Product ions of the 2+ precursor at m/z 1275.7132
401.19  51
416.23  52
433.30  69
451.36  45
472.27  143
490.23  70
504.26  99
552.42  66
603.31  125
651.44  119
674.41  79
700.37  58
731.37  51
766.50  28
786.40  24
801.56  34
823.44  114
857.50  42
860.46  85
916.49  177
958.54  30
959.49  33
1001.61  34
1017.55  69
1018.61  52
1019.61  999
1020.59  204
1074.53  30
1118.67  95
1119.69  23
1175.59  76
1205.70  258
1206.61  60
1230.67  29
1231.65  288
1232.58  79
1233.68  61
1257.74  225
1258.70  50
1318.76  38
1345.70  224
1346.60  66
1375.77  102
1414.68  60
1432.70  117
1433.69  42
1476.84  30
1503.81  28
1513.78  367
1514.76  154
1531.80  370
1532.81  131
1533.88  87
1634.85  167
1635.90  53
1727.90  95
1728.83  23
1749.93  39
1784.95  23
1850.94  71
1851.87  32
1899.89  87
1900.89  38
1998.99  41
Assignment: [TMTpro]-QAPVTDTGTGISVPVGDVTK[TMTpro]
Conf.: confident
Modifications: a TMTpro tag on the N-terminus and a TMTpro tag on K20 | Elemental formula: C99[13C]14H190N24[15N]4O37 | Share of listed intensity explained: 76% | Source protein: ATP synthase subunit beta (atpD, A0A291QFM2) | Protein's organism: Streptomyces formicae | Precursor neutral mass: 2549.412 Da | Residues whose order the peaks leave open: Q1-A2, P3-V4, P14-V15
Assignments:
y1	451.36
y2	552.42
y3	651.44
y4	766.50
y5	823.44
y7	1019.61
y8	1118.67
y9	1205.70
y10	1318.76
y11	1375.77
y12	1476.84
y13	1533.88
y14	1634.85
y15	1749.93
y16	1850.94
b2	504.26
b4	700.37
b5	801.56
b6	916.49
b7	1017.55
b8	1074.53
b9	1175.59
b10	1232.58
b11	1345.70
b12	1432.70
b13	1531.80
b15	1727.90
b16	1784.95
b17	1899.89
b18	1998.99
y7-18	1001.61
b12-18	1414.68
b13-18	1513.78
a13	1503.81
b7 13C	1018.61
y7 13C	1020.59
y8 13C	1119.69
y9 13C	1206.61
b10 13C	1233.68
b11 13C	1346.60
b12 13C	1433.69
b13 13C	1532.81
y14 13C	1635.90
b15 13C	1728.83
y16 13C	1851.87
b17 13C	1900.89

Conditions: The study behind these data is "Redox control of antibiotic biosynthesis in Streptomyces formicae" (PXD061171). Sample from Streptomyces formicae. The sample: material: whole-cell biomass; medium: SFM agar; time: 5 days growth. Digestion of the proteins employed trypsin. Fragmentation: CID; instrument: Orbitrap Eclipse. Fragments were measured at unit resolution, so match them within 0.5 m/z.